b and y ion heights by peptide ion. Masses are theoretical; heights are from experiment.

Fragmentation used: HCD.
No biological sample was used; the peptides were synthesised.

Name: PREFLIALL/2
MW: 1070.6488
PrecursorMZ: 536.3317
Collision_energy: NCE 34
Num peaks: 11
132.102 11 y1
245.186 18 y2
254.161 2 b2
322.182 3 b5++
378.724 6 b6++
414.242 3 b7++
530.272 4 b4
643.356 34 b5
756.440 37 b6
827.477 100 b7
940.561 17 b8

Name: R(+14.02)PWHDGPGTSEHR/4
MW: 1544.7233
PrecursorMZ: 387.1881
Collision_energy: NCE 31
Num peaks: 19
156.593 17 y2++
175.119 47 y1
264.630 4 y4++
268.177 38 b2
296.161 14 b4++
312.178 81 y2
353.675 34 b5++
382.185 100 b6++
392.191 13 y7++
430.712 12 b7++
441.220 29 y3
454.256 22 b3
459.222 49 b8++
528.253 55 y4
591.315 15 b4
629.300 16 y5
686.322 37 y6
706.342 14 b5
763.363 27 b6

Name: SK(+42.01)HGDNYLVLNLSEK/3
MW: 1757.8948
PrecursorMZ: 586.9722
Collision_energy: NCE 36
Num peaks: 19
147.113 11 y1
258.145 14 b2
276.155 13 y2
341.151 4 b6++
363.187 44 y3
395.204 15 b3
422.683 14 b7++
452.225 4 b4
476.271 22 y4
479.225 1 b8++
567.252 15 b5
590.314 48 y5
681.295 59 b6
703.398 84 y6
802.467 90 y7
844.358 100 b7
915.551 16 y8
957.442 25 b8
1056.511 9 b9

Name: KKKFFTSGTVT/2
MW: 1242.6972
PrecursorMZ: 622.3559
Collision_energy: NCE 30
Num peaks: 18
120.066 12 y1
219.134 19 y2
257.197 9 b2
385.292 4 b3
462.769 4 b8++
513.293 48 b9++
532.361 3 b4
562.827 100 b10++
565.283 4 y6
679.429 7 b5
712.351 2 y7
780.477 6 b6
867.509 2 b7
924.530 5 b8
987.515 6 y9
1025.578 27 b9
1115.609 3 y10
1124.646 7 b10

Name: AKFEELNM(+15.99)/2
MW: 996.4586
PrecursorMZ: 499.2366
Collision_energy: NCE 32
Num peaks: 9
166.053 100 y1
200.139 43 b2
280.096 65 y2
347.208 20 b3
393.180 10 y3
476.250 17 b4
605.293 27 b5
718.377 15 b6
832.420 10 b7

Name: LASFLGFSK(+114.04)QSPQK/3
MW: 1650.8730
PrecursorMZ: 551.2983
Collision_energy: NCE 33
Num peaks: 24
147.113 20 y1
185.128 51 b2
272.160 8 b3
275.171 6 y2
372.224 50 y3
415.230 2 y6++
419.229 6 b4
458.746 18 y7++
459.256 54 y4
532.280 15 y8++
533.290 2 b9++
560.791 24 y9++
587.315 30 y5
589.334 4 b6
617.333 38 y10++
690.867 20 y11++
734.383 21 y12++
769.902 8 y13++
829.453 23 y6
916.485 67 y7
1063.553 31 y8
1065.573 3 b9
1120.575 100 y9
1233.659 24 y10

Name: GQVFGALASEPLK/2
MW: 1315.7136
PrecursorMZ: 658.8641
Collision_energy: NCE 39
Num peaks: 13
147.113 10 y1
186.087 100 b2
260.197 6 y2
285.156 15 b3
357.250 51 y3
486.292 3 y4
573.324 6 y5
644.361 7 y6
757.445 5 y7
828.483 2 y8
885.504 10 y9
1032.572 8 y10
1131.641 2 y11

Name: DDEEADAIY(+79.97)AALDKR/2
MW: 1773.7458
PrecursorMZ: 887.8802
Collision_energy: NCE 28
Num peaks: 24
175.119 30 y1
231.061 14 b2
303.214 64 y2
360.104 33 b3
418.241 26 y3
489.146 30 b4
531.325 13 y4
550.779 17 y9++
560.183 10 b5
602.362 14 y5
608.292 13 y10++
643.811 25 y11++
673.399 26 y6
675.210 16 b6
708.332 12 y12++
746.247 51 b7
772.853 14 y13++
830.367 12 y14++
859.332 13 b8
916.429 100 y7
1029.513 65 y8
1100.550 73 y9
1215.577 73 y10
1286.614 55 y11

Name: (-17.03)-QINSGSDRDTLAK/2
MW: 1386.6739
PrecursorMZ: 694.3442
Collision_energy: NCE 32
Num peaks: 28
147.113 90 y1
218.150 100 y2
225.123 17 b2
331.234 14 y3
339.166 49 b3
352.208 8 y6++
409.722 8 y7++
426.198 14 b4
432.282 33 y4
453.238 4 y8++
481.749 13 y9++
483.220 2 b5
525.265 30 y10++
529.231 10 b10++
547.309 5 y5
570.252 4 b6
582.286 33 y11++
703.410 21 y6
818.437 28 y7
841.380 5 b8
905.469 21 y8
956.407 42 b9
962.490 39 y9
1049.522 27 y10
1057.454 53 b10
1163.565 5 y11
1170.539 63 b11
1241.576 65 b12

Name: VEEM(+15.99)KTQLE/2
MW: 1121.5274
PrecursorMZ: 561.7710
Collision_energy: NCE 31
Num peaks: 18
148.060 76 y1
229.118 100 b2
261.145 46 y2
358.161 10 b3
389.203 2 y3
431.702 10 b7++
447.715 10 y7++
488.244 10 b8++
490.251 3 y4
505.196 6 b4
512.237 7 y8++
618.346 24 y5
633.291 4 b5
765.381 21 y6
862.398 24 b7
894.424 58 y7
975.482 6 b8
1023.466 19 y8

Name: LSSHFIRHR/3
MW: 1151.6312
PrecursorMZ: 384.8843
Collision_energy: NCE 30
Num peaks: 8
175.119 21 y1
201.123 3 b2
312.178 7 y2
364.719 6 y5++
433.249 11 y6++
476.765 35 y7++
520.281 100 y8++
581.363 1 y4

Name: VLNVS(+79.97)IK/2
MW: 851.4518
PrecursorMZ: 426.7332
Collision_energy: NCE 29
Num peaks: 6
147.113 39 y1
213.160 76 b2
260.197 57 y2
327.203 10 b3
640.307 100 y5
753.391 65 y6